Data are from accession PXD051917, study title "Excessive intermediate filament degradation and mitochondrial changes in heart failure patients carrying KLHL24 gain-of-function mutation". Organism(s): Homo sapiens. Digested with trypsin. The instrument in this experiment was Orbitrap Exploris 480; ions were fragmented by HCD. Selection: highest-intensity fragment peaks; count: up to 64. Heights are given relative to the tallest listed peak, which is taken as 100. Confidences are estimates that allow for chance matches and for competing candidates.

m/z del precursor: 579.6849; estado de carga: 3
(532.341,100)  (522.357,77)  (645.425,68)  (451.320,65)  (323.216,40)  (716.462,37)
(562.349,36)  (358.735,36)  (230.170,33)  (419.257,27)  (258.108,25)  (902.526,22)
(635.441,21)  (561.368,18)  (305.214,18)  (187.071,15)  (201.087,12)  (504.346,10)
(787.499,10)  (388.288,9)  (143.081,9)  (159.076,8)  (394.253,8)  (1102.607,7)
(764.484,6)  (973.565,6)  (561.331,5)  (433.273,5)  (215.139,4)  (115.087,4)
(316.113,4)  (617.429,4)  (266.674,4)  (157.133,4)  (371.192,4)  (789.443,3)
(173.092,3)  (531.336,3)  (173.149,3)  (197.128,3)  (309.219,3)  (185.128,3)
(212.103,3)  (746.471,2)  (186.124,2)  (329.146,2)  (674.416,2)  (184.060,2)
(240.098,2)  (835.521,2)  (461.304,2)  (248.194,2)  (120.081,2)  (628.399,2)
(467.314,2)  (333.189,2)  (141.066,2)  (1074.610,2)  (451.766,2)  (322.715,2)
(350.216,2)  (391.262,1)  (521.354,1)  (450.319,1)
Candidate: [TMTpro]-NLLAADAELAK[TMTpro]
ID confidence: very high
PTMs: a TMTpro tag on the N-terminus and a TMTpro tag on K11 | Formula: C65[13C]14H135N15[15N]4O23 | Precursor error: -0.0 ppm | Share of listed intensity explained: 70% | Backbone bonds with an ion: 10 of 10 | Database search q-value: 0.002 | Species: Homo sapiens | Precursor neutral mass: 1736.033 Da | Peptide ends: one end was not made by the enzyme
Peak annotations:
* 115.09 = AA-CO internal
* 143.08 = AA internal
* 157.13 = LA-CO internal
* 159.08 = AD-CO internal
* 173.09 = AE-CO internal
* 185.13 = LA internal
* 187.07 = AD internal
* 201.09 = AE internal
* 258.11 = AAD internal
* 305.21 = whole tag
* 316.11 = DAE internal
* 329.15 = AADA internal
* 371.19 = LAAD internal
* 391.26 = a1
* 419.26 = b1
* 451.32 = y1
* 504.35 = a2
* 522.36 = y2
* 532.34 = b2
* 617.43 = a3
* 628.40 = b3-NH3
* 635.44 = y3
* 645.43 = b3
* 716.46 = b4
* 746.47 = y4-H2O
* 764.48 = y4
* 787.50 = b5
* 835.52 = y5
* 902.53 = b6
* 973.57 = b7
* 1074.61 = y8-H2O
* 1102.61 = b8